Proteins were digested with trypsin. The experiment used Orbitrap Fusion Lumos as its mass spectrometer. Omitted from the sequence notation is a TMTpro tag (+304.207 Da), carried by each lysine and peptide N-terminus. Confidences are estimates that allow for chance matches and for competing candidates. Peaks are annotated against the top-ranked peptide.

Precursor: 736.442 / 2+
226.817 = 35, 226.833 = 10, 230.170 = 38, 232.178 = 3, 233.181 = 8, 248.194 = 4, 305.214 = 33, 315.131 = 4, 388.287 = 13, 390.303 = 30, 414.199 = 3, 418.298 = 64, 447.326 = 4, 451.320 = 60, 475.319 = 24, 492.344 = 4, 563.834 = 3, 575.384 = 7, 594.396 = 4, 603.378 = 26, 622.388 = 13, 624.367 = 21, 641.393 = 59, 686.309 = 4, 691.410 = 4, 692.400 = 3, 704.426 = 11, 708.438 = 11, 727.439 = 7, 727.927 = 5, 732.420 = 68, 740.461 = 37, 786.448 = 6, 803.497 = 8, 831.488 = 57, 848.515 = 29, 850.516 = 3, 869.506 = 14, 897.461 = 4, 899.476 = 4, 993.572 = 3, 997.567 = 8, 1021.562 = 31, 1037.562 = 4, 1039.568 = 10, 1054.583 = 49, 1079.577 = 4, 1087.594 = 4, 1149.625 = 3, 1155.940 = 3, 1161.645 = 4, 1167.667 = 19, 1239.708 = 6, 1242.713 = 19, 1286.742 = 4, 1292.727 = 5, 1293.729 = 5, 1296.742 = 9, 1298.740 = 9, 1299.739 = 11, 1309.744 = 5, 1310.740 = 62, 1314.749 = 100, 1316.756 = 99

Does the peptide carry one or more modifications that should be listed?
Yes, the peptide is modified: oxidation to kynurenine on W6.

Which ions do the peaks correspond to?
451.320 [y1] | 641.393 [y2] | 740.461 [y3] | 869.506 [y4] | 997.567 [y5] | 1054.583 [y6] | 418.298 [b1] | 475.319 [b2] | 603.378 [b3] | 732.420 [b4] | 831.488 [b5] | 1021.562 [b6] | 624.367 [y2-NH3] | 1037.562 [y6-NH3] | 390.303 [a1] | 447.326 [a2] | 575.384 [a3] | 704.426 [a4] | 803.497 [a5] | 993.572 [a6] | 727.439 [prec-H2O²⁺] | 727.927 [prec-NH3²⁺] | 315.131 [int GQE] | 414.199 [int GQEV] | 305.214 [intact tag]

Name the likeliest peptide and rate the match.
LGQEVW[Trp->Kynurenin]K (prob. 90%)

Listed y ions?
y1, y2, y3, y4, y5 and y6.

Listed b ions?
b1, b2, b3, b4, b5 and b6.

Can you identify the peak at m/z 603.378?
m/z 603.378 = b3; the first 3 residues (LGQ), charge 1+.

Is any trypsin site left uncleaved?
There are none.